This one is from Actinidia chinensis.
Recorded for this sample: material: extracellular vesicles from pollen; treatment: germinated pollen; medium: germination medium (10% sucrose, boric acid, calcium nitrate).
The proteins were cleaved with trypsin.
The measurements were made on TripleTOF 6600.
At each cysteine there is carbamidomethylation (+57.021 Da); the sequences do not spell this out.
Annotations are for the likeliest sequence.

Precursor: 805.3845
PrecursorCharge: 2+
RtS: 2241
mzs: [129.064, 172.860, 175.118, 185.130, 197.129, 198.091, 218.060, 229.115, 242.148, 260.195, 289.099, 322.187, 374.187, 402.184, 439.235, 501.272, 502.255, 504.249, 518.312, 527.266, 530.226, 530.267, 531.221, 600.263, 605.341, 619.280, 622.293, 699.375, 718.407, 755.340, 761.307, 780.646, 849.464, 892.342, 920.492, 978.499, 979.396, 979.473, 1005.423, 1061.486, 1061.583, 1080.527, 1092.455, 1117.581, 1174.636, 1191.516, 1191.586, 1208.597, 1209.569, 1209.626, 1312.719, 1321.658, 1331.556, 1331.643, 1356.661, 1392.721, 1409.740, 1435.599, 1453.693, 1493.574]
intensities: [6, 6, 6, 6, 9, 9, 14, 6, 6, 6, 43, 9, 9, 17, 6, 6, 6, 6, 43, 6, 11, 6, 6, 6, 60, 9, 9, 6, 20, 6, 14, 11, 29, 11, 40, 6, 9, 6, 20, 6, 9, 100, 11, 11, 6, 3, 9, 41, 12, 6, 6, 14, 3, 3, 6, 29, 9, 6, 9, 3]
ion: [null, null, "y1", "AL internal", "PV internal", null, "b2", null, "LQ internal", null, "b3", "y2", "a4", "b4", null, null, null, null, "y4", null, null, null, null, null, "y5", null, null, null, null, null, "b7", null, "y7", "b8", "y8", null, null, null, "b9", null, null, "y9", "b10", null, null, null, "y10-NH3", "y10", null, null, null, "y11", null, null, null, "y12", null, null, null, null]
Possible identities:
* GCALQCAMLSPVFR: very strong
Modifications: only the fixed ones; Monoisotopic mass: 1608.7575 Da; Cleavages seen: 11 of 13; Order not fixed by the main ion series: G1-C2, P11-V12